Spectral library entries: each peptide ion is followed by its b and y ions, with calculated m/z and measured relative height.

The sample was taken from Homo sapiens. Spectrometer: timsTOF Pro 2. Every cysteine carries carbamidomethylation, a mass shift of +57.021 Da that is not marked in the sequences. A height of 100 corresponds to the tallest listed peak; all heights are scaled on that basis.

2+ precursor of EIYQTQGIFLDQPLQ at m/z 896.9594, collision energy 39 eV
357.213 = 100 "y3", 485.272 = 25 "y4", 635.304 = 96 "b5", 713.383 = 41 "y6",
820.384 = 42 "b7", 860.451 = 37 "y7", 933.468 = 60 "b8", 973.535 = 20 "y8",
1030.557 = 26 "y9", 1080.536 = 35 "b9", 1158.615 = 20 "y10", 1193.620 = 38 "b10",
1259.663 = 23 "y11", 1436.706 = 25 "b12"

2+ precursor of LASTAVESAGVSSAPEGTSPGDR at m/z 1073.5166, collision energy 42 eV
672.356 = 65 "b7", 689.321 = 73 "y7", 759.388 = 69 "b8", 915.417 = 90 "y9",
986.454 = 79 "y10", 986.515 = 40 "b11", 1073.486 = 39 "y11", 1073.547 = 40 "b12",
1160.518 = 100 "y12", 1316.608 = 39 "y14", 1457.712 = 16 "b16"

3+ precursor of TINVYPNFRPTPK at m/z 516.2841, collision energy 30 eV
215.139 = 15 "b2", 244.166 = 11 "y2", 329.182 = 29 "b3", 345.213 = 8 "y3",
428.250 = 23 "b4", 430.243 = 21 "y7++", 442.266 = 13 "y4", 478.769 = 61 "y8++",
560.301 = 73 "y9++", 598.367 = 21 "y5", 609.835 = 15 "y10++", 652.343 = 8 "b11++",
666.857 = 49 "y11++", 723.399 = 21 "y12++", 745.436 = 14 "y6", 802.409 = 13 "b7",
859.478 = 17 "y7", 956.531 = 100 "y8", 1119.595 = 19 "y9", 1218.663 = 15 "y10"

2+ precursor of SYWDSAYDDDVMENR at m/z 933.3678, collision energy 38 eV
251.103 = 70 "b2", 289.162 = 46 "y2", 418.204 = 39 "y3", 437.182 = 63 "b3",
549.245 = 44 "y4", 552.209 = 34 "b4", 639.241 = 51 "b5", 648.313 = 41 "y5",
710.278 = 97 "b6", 763.340 = 31 "y6", 873.341 = 39 "b7", 878.367 = 37 "y7",
988.368 = 25 "b8", 993.394 = 59 "y8", 1156.458 = 100 "y9", 1218.422 = 48 "b10",
1227.495 = 18 "y10", 1314.527 = 23 "y11", 1317.491 = 45 "b11", 1429.554 = 31 "y12"

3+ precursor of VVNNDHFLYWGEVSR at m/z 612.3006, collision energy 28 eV
262.151 = 19 "y2", 361.219 = 35 "y3", 367.185 = 12 "y6++", 470.238 = 18 "b8++",
490.262 = 20 "y4", 505.259 = 12 "y8++", 542.257 = 23 "b5", 547.283 = 38 "y5",
551.769 = 25 "b9++", 578.793 = 23 "y9++", 644.809 = 30 "b10++", 647.322 = 28 "y10++",
673.320 = 22 "b11++", 679.316 = 7 "b6", 704.836 = 13 "y11++", 733.363 = 33 "y6",
761.857 = 14 "y12++", 818.879 = 100 "y13++", 826.384 = 24 "b7", 868.413 = 40 "y14++",
896.426 = 15 "y7", 939.468 = 22 "b8", 1009.510 = 20 "y8", 1102.532 = 15 "b9",
1156.579 = 3 "y9", 1293.637 = 13 "y10", 1408.664 = 9 "y11"

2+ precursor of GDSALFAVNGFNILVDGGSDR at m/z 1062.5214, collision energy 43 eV
331.125 = 27 "b4", 444.209 = 55 "b5", 491.221 = 37 "y5", 591.277 = 43 "b6",
606.248 = 100 "y6", 662.314 = 24 "b7", 705.316 = 20 "y7", 761.383 = 56 "b8",
818.400 = 22 "y8", 875.426 = 30 "b9", 1045.527 = 10 "y10", 1079.516 = 9 "b11",
1192.596 = 20 "y11", 1249.617 = 53 "y12", 1363.660 = 35 "y13", 1419.727 = 25 "b14",
1518.795 = 41 "b15", 1533.766 = 79 "y15"

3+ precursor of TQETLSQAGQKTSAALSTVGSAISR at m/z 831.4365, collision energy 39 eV
359.156 = 78 "b3", 375.235 = 36 "y3", 446.272 = 22 "y4", 460.204 = 50 "b4",
495.783 = 8 "y10++", 533.304 = 54 "y5", 573.288 = 29 "b5", 590.326 = 100 "y6",
660.320 = 47 "b6", 680.839 = 39 "b13++", 689.394 = 36 "y7", 724.907 = 34 "y15++",
751.876 = 97 "b15++", 788.378 = 45 "b7", 790.442 = 40 "y8", 808.418 = 21 "b16++",
817.447 = 54 "y17++", 851.934 = 78 "b17++", 852.966 = 49 "y18++", 877.474 = 94 "y9",
902.458 = 39 "b18++", 916.995 = 54 "y19++", 960.511 = 56 "y20++", 990.558 = 44 "y10",
1017.053 = 45 "y21++", 1044.496 = 8 "b10", 1061.595 = 24 "y11", 1067.577 = 23 "y22++",
1132.098 = 83 "y23++", 1431.707 = 39 "b14"

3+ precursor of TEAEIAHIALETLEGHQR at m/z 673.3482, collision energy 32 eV
231.098 = 55 "b2", 420.720 = 54 "y7++", 431.177 = 28 "b4", 497.258 = 89 "y4",
525.285 = 46 "b10++", 544.261 = 26 "b5", 615.298 = 19 "b6", 626.300 = 79 "y5",
633.844 = 18 "y11++", 640.330 = 28 "b12++", 702.373 = 28 "y12++", 737.892 = 52 "y13++",
739.385 = 48 "y6", 752.357 = 49 "b7", 794.434 = 37 "y14++", 840.432 = 31 "y7",
858.955 = 57 "y15++", 865.441 = 12 "b8", 894.474 = 100 "y16++", 936.479 = 17 "b9",
969.475 = 12 "y8", 1049.563 = 5 "b10", 1082.559 = 12 "y9", 1153.596 = 11 "y10",
1266.680 = 24 "y11", 1279.653 = 25 "b12"

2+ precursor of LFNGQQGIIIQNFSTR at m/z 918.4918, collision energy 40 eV
261.160 = 12 "b2", 363.199 = 26 "y3", 375.203 = 12 "b3", 432.224 = 19 "b4",
510.267 = 64 "y4", 560.283 = 25 "b5", 624.310 = 37 "y5", 688.341 = 33 "b6",
745.363 = 10 "b7", 752.369 = 100 "y6", 858.447 = 30 "b8", 865.453 = 66 "y7",
971.531 = 23 "b9", 978.537 = 42 "y8", 1084.615 = 25 "b10", 1091.621 = 4 "y9",
1148.642 = 56 "y10", 1212.674 = 17 "b11", 1276.701 = 9 "y11", 1326.716 = 15 "b12",
1461.781 = 12 "y13", 1473.785 = 14 "b13", 1661.865 = 18 "b15"

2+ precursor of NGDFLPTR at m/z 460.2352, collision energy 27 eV
276.167 = 18 "y2", 287.099 = 17 "b3", 373.219 = 100 "y3", 434.167 = 19 "b4",
486.303 = 55 "y4", 547.251 = 12 "b5", 633.372 = 51 "y5", 748.399 = 22 "y6",
805.420 = 29 "y7"

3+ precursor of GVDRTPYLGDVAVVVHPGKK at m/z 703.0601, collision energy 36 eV
272.124 = 32 "b3", 313.666 = 37 "b6++", 332.229 = 20 "y3", 395.198 = 19 "b7++",
429.282 = 56 "y4", 432.277 = 56 "y8++", 451.740 = 23 "b8++", 467.795 = 45 "y9++",
480.251 = 26 "b9++", 517.329 = 23 "y10++", 529.273 = 24 "b5", 537.764 = 87 "b10++",
566.341 = 26 "y5", 574.843 = 32 "y11++", 587.299 = 37 "b11++", 622.817 = 81 "b12++",
626.326 = 11 "b6", 659.896 = 34 "y13++", 665.409 = 100 "y6", 672.351 = 46 "b13++",
721.886 = 27 "b14++", 764.478 = 86 "y7", 771.420 = 32 "b15++", 789.389 = 63 "b7",
839.949 = 51 "b16++", 863.546 = 82 "y8", 902.473 = 67 "b8", 916.986 = 15 "b18++",
934.583 = 96 "y9", 959.495 = 13 "b9", 976.042 = 18 "y18++", 981.034 = 46 "b19++",
1033.652 = 23 "y10", 1074.521 = 33 "b10", 1148.679 = 20 "y11", 1173.590 = 23 "b11",
1205.700 = 29 "y12", 1244.627 = 23 "b12", 1318.784 = 5 "y13", 1343.695 = 16 "b13",
1442.764 = 20 "b14", 1541.832 = 26 "b15"

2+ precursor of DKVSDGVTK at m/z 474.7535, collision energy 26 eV
244.129 = 76 "b2", 248.160 = 79 "y2", 343.198 = 69 "b3", 404.250 = 65 "y4",
430.230 = 87 "b4", 545.257 = 9 "b5", 606.309 = 100 "y6", 701.346 = 41 "b7",
705.378 = 91 "y7", 802.394 = 24 "b8"

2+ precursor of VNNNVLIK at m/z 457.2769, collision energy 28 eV
214.119 = 19 "b2", 260.197 = 22 "y2", 328.162 = 16 "b3", 373.281 = 24 "y3",
442.204 = 35 "b4", 472.349 = 13 "y4", 541.273 = 8 "b5", 586.392 = 26 "y5",
654.357 = 10 "b6", 700.435 = 50 "y6", 767.441 = 16 "b7", 814.478 = 100 "y7"